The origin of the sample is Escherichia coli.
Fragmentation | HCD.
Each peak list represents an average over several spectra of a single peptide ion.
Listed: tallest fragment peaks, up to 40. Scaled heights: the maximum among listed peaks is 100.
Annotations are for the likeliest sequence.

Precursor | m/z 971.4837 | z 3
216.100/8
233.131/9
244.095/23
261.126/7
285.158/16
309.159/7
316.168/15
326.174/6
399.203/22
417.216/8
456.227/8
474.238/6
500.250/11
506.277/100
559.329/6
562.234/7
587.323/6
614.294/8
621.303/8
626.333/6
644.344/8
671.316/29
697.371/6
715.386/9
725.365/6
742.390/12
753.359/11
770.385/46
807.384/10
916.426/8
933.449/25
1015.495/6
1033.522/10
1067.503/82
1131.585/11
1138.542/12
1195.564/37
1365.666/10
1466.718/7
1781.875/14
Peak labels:
216.100,int NT
233.131,int PY-CO
261.126,int PY
285.158,b2
316.168,int PAF
399.203,b3
417.216,int PAFT
474.238,int PAFTG
500.250,b4
506.277,y4
562.234,int PYWD
587.323,int PAFTGL
614.294,b5
621.303,y5
671.316,b6
742.390,a7
753.359,b7-NH3
770.385,b7
807.384,y6
916.426,b8-NH3
933.449,b8
1015.495,b9-NH3
1067.503,y8
1131.585,b10
1138.542,y9
1195.564,y10
1365.666,y12
1466.718,y13
1781.875,y16
First choice: [+57.0215]-VQNTNGVYVVPAFTGLGAPYWDPYAR (confidence 99%)
Molecular formula: C136H194N34O38
Matched intensity: 85%
Bonds covered: 16 of 25
From protein: Glycerol kinase (glpK, P0A6F3)
Position in protein: 337-362
Species: Escherichia coli
Residues whose order the peaks leave open: V1-Q2, P11-F13, G15-L16, P19-Y20, P23-R26